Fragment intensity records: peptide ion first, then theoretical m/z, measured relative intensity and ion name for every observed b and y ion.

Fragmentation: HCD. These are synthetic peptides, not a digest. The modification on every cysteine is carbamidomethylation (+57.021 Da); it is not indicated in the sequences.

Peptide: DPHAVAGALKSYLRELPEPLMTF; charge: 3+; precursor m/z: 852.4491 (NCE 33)
166.086, 420 <y1> / 213.087, 20 <b2> / 267.134, 999 <y2> / 350.146, 250 <b3> / 398.174, 110 <y3>
421.183, 230 <b4> / 520.251, 140 <b5> / 524.283, 10 <b11²⁺> / 591.289, 120 <b6> / 608.311, 180 <y5>
648.310, 30 <b7> / 719.347, 90 <b8> / 740.407, 10 <b14²⁺> / 832.431, 60 <b9> / 834.407, 30 <y7>
861.470, 140 <b16²⁺> / 862.458, 40 <y14²⁺> / 909.997, 20 <b17²⁺> / 960.526, 70 <b10> / 974.518, 350 <b18²⁺>
1079.586, 160 <b20²⁺> / 1145.107, 30 <b21²⁺>

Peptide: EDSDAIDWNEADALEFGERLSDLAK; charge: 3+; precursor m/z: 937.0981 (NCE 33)
147.113, 999 <y1> / 218.150, 575 <y2> / 245.077, 450 <b2> / 267.150, 125 <y5²⁺> / 331.234, 824 <y3>
446.261, 225 <y4> / 447.136, 375 <b4> / 518.173, 899 <b5> / 533.293, 200 <y5> / 646.377, 150 <y6>
724.891, 475 <y13²⁺> / 746.284, 125 <b7> / 782.404, 200 <y14²⁺> / 802.478, 150 <y7> / 817.923, 524 <y15²⁺>
882.444, 275 <y16²⁺> / 939.466, 899 <y17²⁺> / 988.542, 674 <y9> / 1032.505, 724 <y18²⁺> / 1090.019, 949 <y19²⁺>
1135.611, 924 <y10> / 1146.561, 200 <y20²⁺> / 1239.593, 175 <y22²⁺> / 1264.653, 799 <y11> / 1377.737, 599 <y12>
1448.774, 524 <y13> / 1563.801, 400 <y14> / 1634.838, 325 <y15> / 1877.924, 125 <y17>

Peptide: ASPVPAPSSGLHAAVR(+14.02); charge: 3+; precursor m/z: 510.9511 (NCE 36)
159.076, 30 <b2> / 189.135, 50 <y1> / 256.129, 50 <b3> / 284.172, 50 <y5²⁺> / 288.203, 10 <y2>
355.198, 20 <b4> / 359.240, 40 <y3> / 369.224, 20 <y7²⁺> / 412.741, 120 <y8²⁺> / 430.277, 120 <y4>
452.250, 20 <b5> / 456.257, 130 <y9²⁺> / 504.783, 999 <y10²⁺> / 540.301, 170 <y11²⁺> / 551.288, 20 <b12²⁺>
567.336, 180 <y5> / 588.828, 90 <y12²⁺> / 680.420, 40 <y6> / 737.442, 90 <y7> / 824.474, 120 <y8>
911.506, 150 <y9> / 1008.559, 220 <y10> / 1079.596, 30 <y11> / 1176.648, 20 <y12>

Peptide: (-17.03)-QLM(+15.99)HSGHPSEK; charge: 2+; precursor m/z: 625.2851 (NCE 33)
147.113, 130 <y1> / 225.123, 10 <b2> / 276.155, 130 <y2> / 363.187, 170 <y3> / 372.159, 150 <b3>
395.669, 30 <b7²⁺> / 439.709, 240 <y8²⁺> / 460.240, 999 <y4> / 487.711, 90 <b9²⁺> / 509.218, 140 <b4>
513.227, 90 <y9²⁺> / 552.232, 170 <b10²⁺> / 596.250, 140 <b5> / 597.299, 50 <y5> / 653.271, 90 <b6>
654.321, 210 <y6> / 741.353, 350 <y7> / 790.330, 450 <b7> / 878.411, 190 <y8> / 887.383, 20 <b8>
974.415, 30 <b9> / 1103.458, 40 <b10>

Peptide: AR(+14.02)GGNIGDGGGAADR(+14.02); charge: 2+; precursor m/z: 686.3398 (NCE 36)
189.135, 969 <y1> / 242.161, 40 <b2> / 304.162, 30 <y2> / 435.215, 40 <b10²⁺> / 463.726, 60 <b11²⁺>
470.247, 50 <b5> / 503.257, 50 <y5> / 617.300, 999 <y7> / 732.327, 60 <y8> / 755.379, 939 <b8>
789.349, 400 <y9> / 902.433, 70 <y10> / 926.444, 50 <b11> / 997.481, 140 <b12> / 1068.518, 60 <b13>
1073.497, 50 <y12> / 1130.518, 330 <y13> / 1183.545, 589 <b14>